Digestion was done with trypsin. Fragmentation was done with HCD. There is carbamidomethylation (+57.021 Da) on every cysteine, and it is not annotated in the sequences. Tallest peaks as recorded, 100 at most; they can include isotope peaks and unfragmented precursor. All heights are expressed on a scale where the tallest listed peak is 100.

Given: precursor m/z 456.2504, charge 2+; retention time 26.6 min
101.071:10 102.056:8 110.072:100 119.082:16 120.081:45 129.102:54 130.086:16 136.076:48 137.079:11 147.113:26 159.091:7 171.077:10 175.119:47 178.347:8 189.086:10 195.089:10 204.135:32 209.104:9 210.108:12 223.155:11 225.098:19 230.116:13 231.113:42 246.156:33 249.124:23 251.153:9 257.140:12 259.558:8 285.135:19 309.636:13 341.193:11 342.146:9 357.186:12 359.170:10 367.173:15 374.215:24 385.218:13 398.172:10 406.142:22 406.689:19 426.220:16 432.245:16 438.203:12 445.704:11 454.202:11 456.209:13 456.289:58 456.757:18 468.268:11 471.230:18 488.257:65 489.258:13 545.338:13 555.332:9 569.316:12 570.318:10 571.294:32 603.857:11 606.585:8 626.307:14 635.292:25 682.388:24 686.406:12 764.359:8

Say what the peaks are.
ion	m/z
y1	147.113
y2	204.135
y4	432.245
y5	545.338
y6	682.388
b2	230.116
b3	367.173
y1-H2O	129.102
y1-NH3	130.086
immonium Q	101.071
immonium H	110.072

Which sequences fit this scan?
* TQHILDGK: very high, 99%

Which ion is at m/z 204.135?
The signal at m/z 204.135 corresponds to y2, namely the last 2 residues (GK), charge 1+.

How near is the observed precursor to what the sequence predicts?
Theory gives m/z 456.2509; the error is then -1.1 ppm.

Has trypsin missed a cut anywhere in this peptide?
None.